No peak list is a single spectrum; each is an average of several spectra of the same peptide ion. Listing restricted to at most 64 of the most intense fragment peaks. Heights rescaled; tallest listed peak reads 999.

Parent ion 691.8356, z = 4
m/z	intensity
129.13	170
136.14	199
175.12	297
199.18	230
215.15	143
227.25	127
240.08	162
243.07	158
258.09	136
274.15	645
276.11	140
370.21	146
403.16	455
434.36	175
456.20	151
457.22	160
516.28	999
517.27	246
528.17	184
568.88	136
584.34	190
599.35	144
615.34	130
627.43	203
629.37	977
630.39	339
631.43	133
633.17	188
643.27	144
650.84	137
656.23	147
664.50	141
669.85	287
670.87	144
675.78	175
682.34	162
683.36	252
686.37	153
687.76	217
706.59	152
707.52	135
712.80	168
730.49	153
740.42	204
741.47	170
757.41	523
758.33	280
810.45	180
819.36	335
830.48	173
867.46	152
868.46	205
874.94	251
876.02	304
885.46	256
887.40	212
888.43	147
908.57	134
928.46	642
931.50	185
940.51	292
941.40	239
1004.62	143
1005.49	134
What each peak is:
175.12	y1 +R
274.15	y2 +V
403.16	y3 +E
516.28	y4 +L
629.37	y5 +L
757.41	y6 +Q
885.46	y7 +Q
686.37	y11++
276.11	b2 +M(+15.99)Q
643.27	b5 +EHT
568.88	b9++
819.36	b13++
876.02	b14++ +L
940.51	b15++ +E
740.42	y6-NH3
868.46	y7-NH3
258.09	b2-H2O
810.45	b13-H2O++
931.50	b15-H2O++
517.27	y4 isotope
630.39	y5 isotope
Shortlist:
1. M(+15.99)QEHTDLQHEKDELEQQLLEVR, 0.99
Mods: oxidation on M1
Elemental formula: C115H186N34O43S
Calculated monoisotopic mass: 2763.3134 Da
Bond coverage: 13 of 21

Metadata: Source species: Zea mays. Fragmentation type: HCD. Fragment m/z values are accurate only to about 0.5.